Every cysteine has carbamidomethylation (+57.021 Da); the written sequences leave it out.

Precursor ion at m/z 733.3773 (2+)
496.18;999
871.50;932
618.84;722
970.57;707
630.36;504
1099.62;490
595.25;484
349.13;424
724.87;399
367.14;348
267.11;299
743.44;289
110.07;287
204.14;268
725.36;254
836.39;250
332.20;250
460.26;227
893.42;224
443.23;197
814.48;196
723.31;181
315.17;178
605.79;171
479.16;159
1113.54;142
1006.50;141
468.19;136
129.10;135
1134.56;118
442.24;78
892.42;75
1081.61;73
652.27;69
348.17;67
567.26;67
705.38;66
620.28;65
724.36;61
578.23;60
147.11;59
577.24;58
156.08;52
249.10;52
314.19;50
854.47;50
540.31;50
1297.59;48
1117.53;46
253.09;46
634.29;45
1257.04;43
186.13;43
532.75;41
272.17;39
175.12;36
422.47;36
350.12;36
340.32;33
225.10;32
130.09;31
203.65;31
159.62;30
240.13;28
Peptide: NDHEVGALGLQQGK
Confidence: 99%
Other candidates: none
PTMs: none
Mass error: +5.4 ppm
Intensity explained: 88%
Protein's organism: Homo sapiens
Order taken from the database: N1-D2
Matched peaks:
110.07,imm(H)
129.10,y1-H2O
130.09,y1-NH3
147.11,y1
186.13,y2-H2O
204.14,y2
225.10,int(DH-CO)
249.10,int(HE-H2O)
253.09,int(DH)
267.11,int(HE)
314.19,y3-H2O
315.17,y3-NH3
332.20,y3
349.13,b3-H2O
367.14,b3
442.24,y4-H2O
443.23,y4-NH3
460.26,y4
468.19,a4
479.16,b4-NH3
496.18,b4
567.26,a5
577.24,b5-H2O
578.23,b5-NH3
595.25,b5
618.84,y12++
630.36,y6
652.27,b6
723.31,b7
724.87,precursor-NH3++
743.44,y7
814.48,y8
836.39,b8
854.47,y9-NH3
871.50,y9
893.42,b9
970.57,y10
1006.50,b10
1081.61,y11-H2O
1099.62,y11
1117.53,b11-NH3
1134.56,b11

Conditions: Sample species: Homo sapiens. Ions fragmented via HCD.